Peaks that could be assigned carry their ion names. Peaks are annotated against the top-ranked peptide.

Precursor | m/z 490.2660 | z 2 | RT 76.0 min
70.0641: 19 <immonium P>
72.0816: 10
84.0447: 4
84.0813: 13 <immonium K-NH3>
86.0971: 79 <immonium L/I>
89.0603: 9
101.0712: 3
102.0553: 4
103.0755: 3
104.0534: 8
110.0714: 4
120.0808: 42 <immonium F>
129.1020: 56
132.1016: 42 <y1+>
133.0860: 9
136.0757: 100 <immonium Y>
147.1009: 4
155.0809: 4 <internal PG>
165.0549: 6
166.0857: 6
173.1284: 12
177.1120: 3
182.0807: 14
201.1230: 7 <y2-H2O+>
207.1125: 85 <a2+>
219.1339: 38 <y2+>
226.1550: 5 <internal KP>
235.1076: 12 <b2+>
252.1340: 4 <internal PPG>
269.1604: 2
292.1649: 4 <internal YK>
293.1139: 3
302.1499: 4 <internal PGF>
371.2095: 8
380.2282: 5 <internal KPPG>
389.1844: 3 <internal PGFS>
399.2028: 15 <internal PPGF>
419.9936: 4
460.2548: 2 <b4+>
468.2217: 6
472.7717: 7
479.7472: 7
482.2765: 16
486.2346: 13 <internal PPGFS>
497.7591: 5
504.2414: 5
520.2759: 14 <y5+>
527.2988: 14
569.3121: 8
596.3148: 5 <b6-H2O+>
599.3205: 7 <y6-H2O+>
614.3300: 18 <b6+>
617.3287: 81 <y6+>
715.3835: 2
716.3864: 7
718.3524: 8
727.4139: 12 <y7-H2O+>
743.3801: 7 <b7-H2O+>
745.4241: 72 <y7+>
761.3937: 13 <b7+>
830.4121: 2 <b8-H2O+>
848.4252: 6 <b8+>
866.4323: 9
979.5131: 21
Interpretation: AYKPPGFSL (prob. 99%)
Mods: none | Formula: C48H70N10O12 | Calculated monoisotopic mass: 978.5175 Da | Matched intensity: 72% | Bonds covered: 6 of 8 | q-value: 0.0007

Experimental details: The sample was prepared from Homo sapiens. The sample: extract: MHC class I immunoprecipitated peptides. No protease was used to prepare these peptides. The mass spectrometer used for acquisition was orbitrap.